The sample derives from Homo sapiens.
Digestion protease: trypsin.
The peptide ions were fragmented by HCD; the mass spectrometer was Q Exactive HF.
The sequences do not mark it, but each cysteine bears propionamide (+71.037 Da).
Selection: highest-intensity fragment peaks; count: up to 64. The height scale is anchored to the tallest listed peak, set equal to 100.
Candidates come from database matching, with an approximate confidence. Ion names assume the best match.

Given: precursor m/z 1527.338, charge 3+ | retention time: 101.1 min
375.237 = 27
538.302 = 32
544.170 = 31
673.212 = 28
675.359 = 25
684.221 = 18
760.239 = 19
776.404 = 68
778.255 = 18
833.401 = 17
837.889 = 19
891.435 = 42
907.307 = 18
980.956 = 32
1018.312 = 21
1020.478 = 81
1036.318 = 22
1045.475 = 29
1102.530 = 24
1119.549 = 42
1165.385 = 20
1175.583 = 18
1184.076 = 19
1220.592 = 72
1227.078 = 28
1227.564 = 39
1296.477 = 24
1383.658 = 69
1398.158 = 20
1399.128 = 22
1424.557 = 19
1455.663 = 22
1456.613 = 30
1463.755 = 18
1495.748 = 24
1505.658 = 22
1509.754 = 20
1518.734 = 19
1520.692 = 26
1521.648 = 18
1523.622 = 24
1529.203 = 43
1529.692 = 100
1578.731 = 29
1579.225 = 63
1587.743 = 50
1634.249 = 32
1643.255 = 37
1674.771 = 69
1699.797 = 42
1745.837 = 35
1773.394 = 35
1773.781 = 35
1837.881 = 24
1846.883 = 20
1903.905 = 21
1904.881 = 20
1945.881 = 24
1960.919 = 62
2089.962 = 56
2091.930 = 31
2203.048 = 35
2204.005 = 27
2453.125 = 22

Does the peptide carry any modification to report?
No.

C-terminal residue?
Arginine [R].

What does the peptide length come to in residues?
Number of residues: 40.

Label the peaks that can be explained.
375.24 = y3+, 538.30 = y4+, 544.17 = b5-H2O+, 673.21 = b6-H2O+, 675.36 = y5+, 760.24 = b7-H2O+, 776.40 = y6+, 778.26 = b7+, 837.89 = y14++, 891.44 = y7+, 907.31 = b8+, 980.96 = y18++, 1018.31 = b9-H2O+, 1020.48 = y8+, 1045.48 = y19++, 1102.53 = y9-NH3+, 1119.55 = y9+, 1165.39 = b10-H2O+, 1220.59 = y10+, 1227.08 = y22++, 1296.48 = b11+, 1383.66 = y11+, 1398.16 = y25++, 1424.56 = b12+, 1455.66 = y26++, 1520.69 = y27-NH3++, 1521.65 = prec-NH3+++, 1523.62 = b13+, 1529.20 = y27++, 1578.73 = y28++, 1579.23 = y28++ isotope, 1587.74 = y13+, 1634.25 = y29-NH3++, 1674.77 = y14+, 1745.84 = y15+, 1846.88 = y16+, 1903.91 = y17+, 1960.92 = y18+, 2089.96 = y19+, 2203.05 = y20+, 2453.13 = y22+

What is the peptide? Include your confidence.
EEMGDESEEFLQVFDNDISYIEGGTASGFYTVEDTHYVTR (very strong)

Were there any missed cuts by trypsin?
It has none.

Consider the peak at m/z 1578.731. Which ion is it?
The signal at m/z 1578.731 corresponds to y28++, namely the last 28 residues (VFDNDISYIEGGTASGFYTVEDTHYVTR), charge 2+.

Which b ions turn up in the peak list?
b7, b8, b11, b12 and b13.

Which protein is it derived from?
Protein flightless-1 homolog (FLII, Q13045), residues 581 to 620.